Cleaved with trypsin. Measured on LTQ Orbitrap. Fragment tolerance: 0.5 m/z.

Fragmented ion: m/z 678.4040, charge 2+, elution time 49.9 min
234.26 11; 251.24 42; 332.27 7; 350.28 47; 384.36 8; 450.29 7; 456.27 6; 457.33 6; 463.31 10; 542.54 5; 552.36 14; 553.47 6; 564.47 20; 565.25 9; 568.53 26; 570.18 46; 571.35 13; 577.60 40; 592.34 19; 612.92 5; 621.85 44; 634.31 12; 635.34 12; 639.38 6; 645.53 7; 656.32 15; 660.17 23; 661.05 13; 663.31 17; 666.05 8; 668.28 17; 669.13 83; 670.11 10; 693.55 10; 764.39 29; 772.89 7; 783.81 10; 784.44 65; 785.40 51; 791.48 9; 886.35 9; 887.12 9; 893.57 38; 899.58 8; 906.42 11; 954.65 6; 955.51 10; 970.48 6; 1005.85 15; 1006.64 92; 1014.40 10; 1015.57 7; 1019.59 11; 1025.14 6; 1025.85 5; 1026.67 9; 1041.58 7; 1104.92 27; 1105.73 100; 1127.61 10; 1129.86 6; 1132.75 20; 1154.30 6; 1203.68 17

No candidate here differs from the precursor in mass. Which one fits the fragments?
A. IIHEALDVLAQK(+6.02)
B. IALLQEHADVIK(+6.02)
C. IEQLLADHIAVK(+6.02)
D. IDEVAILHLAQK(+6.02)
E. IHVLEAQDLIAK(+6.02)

Answer: E
Totals of matched b and y ions: 5 for A, 3 for B, 6 for C, 7 for D and 20 for E.

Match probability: 99%
Fragment annotation:
251.24 b2
332.27 b3-H2O
350.28 b3
450.29 y4
463.31 b4
564.47 a5
592.34 b5
612.92 y11-H2O++
621.85 y11++
645.53 b6-H2O
663.31 b6
669.13 precursor-H2O++
693.55 y6
764.39 y7
791.48 b7
893.57 y8
906.42 b8
1006.64 y9
1019.59 b9
1105.73 y10
1132.75 b10
1203.68 b11